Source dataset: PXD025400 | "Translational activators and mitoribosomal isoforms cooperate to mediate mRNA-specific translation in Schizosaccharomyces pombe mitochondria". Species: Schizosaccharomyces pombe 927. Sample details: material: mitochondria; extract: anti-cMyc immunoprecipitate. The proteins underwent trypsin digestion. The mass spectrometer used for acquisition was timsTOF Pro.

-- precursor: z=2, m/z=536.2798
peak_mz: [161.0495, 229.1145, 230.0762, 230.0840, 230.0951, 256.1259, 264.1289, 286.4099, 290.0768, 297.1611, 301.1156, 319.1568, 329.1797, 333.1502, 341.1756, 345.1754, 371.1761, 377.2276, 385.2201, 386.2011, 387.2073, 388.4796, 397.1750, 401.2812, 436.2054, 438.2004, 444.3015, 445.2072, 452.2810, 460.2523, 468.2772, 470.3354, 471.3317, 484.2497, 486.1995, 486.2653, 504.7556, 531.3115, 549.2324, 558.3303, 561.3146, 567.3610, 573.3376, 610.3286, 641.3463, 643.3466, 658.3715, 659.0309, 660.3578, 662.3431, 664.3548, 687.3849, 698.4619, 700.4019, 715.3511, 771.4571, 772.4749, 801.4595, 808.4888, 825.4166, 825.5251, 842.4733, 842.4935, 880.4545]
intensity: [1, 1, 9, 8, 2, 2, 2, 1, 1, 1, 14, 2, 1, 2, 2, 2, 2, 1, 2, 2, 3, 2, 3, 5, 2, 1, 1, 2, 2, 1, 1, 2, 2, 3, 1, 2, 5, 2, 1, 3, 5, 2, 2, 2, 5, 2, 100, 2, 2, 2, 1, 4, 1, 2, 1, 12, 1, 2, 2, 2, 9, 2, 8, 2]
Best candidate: DNAIPC[Carbamidomethyl]IIR
Confidence in the match: secure
Monoisotopic mass: 1070.5543 Da | Mass error: -8.6 ppm | Explained intensity: 60% | Protein match: NADH kinase pos5, mitochondrial (pos5, Q9UT98) | Protein positions: 352-360 | Measured neutral mass: 1070.545 Da | Residues the ladder does not order: D1-N2, I7-R9
Marked peaks: 658.3715 (y5); 301.1156 (b3); 771.4571 (y6); 230.0762 (b2); 842.4935 (y7); 641.3463 (y5-NH3); 401.2812 (y3); 561.3146 (y4); 397.1750 (b4-NH3); 387.2073 (internal-C[Carbamidomethyl]II); 371.1761 (internal-IPC[Carbamidomethyl])